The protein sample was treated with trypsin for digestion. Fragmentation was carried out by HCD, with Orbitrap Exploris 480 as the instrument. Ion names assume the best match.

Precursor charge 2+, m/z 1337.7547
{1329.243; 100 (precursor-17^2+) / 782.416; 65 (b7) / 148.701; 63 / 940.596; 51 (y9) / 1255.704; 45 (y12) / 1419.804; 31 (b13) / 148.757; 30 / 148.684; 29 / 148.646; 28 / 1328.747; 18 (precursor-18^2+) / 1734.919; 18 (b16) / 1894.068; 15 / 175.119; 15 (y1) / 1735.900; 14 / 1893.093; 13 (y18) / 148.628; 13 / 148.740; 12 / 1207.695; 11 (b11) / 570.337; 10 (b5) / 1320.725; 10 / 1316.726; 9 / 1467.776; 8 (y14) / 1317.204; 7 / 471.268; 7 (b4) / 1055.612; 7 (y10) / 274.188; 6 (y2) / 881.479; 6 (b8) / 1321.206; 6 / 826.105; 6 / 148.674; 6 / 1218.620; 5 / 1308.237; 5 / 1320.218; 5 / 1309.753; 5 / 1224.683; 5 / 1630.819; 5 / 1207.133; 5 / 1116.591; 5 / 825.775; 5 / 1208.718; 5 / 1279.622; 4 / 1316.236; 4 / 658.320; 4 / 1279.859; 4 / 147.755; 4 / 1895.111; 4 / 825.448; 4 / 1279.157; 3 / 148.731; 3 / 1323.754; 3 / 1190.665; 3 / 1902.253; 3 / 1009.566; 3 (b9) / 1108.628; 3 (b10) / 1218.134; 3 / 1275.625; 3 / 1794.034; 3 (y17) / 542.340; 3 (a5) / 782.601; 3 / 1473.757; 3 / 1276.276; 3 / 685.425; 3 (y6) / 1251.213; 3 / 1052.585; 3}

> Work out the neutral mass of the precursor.
By the relation M = (m/z − 1.00728) × 2, M is 2673.495 Da.

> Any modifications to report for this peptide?
Modifications to report: none.

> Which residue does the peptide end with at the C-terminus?
It is arginine (R).

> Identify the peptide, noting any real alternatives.
NLSRVPDVKVVPDAEDAALLLANVR
How sure: confident

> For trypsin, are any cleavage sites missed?
2, after R4 and K9.

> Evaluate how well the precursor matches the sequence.
Theoretical m/z = 1337.7480, thus error = +5.0 ppm.